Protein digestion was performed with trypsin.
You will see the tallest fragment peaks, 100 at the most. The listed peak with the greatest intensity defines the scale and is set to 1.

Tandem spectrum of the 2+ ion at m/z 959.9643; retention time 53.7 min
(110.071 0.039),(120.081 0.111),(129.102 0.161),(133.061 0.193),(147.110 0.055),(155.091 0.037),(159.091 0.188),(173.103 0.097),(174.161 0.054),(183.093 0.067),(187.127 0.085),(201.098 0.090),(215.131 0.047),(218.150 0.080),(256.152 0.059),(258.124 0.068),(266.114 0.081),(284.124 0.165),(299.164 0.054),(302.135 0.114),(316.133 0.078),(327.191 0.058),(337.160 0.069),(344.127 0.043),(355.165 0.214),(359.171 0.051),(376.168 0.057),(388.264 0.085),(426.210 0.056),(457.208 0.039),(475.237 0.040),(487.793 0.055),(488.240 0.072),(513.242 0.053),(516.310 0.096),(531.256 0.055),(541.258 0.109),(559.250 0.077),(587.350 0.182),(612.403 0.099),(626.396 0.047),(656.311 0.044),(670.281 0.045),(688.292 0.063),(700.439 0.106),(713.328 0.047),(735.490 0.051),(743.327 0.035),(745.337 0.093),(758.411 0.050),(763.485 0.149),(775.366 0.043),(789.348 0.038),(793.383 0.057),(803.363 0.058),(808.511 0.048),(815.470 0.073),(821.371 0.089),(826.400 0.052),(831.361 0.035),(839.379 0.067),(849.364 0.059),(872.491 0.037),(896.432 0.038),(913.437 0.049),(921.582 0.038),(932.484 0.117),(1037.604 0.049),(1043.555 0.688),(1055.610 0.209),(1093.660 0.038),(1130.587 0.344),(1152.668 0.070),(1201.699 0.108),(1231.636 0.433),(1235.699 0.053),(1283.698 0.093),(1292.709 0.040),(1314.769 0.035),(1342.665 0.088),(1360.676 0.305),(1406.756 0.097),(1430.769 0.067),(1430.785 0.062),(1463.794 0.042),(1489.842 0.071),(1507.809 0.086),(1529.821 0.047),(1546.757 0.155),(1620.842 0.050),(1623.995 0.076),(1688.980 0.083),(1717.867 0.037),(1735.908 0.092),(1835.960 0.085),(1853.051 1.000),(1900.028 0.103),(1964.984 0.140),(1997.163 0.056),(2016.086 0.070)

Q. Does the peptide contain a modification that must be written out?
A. No, nothing to report.

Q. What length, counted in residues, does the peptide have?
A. A total of 18 residues.

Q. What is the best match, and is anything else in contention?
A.
1) EATAWETSPMDIAQGIAK - very high, 99%

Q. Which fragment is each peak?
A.
y10: 1043.555
y12: 1231.636
y11: 1130.587
y13: 1360.676
b4-H2O: 355.165
immonium W: 159.091
y6: 587.350
b3-H2O: 284.124
y1-H2O: 129.102
y14: 1546.757
b3: 302.135
y7: 700.439
y5: 516.310
y13-H2O: 1342.665
y2: 218.150
internal-SPM: 316.133
b5: 559.250
y8: 815.470
b6: 688.292
a5: 531.256
internal-TAW: 359.171
b6-H2O: 670.281
internal-PMDIAQ: 656.311
internal-PMD: 344.127
internal-PMDI: 457.208
b7: 789.348